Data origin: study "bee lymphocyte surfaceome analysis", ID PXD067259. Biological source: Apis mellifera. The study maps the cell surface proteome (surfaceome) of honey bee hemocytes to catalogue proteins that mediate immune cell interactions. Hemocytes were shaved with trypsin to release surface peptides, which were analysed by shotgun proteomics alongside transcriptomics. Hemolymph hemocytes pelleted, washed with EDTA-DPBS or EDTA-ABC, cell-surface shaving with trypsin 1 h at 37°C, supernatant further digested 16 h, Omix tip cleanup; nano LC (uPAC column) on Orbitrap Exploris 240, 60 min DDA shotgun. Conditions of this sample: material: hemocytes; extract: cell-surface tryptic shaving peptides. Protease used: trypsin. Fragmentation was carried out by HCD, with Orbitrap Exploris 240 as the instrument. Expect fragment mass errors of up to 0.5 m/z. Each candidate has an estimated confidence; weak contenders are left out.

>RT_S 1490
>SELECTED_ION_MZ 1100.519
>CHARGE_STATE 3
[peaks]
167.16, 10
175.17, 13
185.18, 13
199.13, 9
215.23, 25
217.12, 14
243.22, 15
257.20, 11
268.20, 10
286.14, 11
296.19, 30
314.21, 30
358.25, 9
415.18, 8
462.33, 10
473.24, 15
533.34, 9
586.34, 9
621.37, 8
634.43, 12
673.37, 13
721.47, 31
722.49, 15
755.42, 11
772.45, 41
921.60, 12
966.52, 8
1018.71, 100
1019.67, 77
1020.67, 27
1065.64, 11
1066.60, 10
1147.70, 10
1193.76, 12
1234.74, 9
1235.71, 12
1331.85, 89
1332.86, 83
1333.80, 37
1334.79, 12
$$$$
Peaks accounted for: y10 at 1018.71; y13 at 1331.85; y13 isotope at 1332.86; y10 isotope at 1019.67; y7 at 721.47; b3 at 314.21; b3-H2O at 296.19; a2 at 215.23; b2 at 243.22; y7 isotope at 722.49; a6 at 673.37; y1 at 175.17; y9 at 921.60; y6 at 634.43; b10 at 1193.76; b9 at 1065.64; y4 at 462.33; y11 at 1147.70; y5 at 533.34; y12 at 1234.74; b8 at 966.52
Peptide: ELAMQQQHVQQQSESSEPSEPSISTATVSR
Confidence in the match: 99%
PTMs: none; Molecular formula: C134H219N41O54S; Explained intensity: 69%; Bond coverage: 15 of 29; Order not fixed by the main ion series: E1-L2, M4-H8, Q11-E17, S22-I23, T27-S29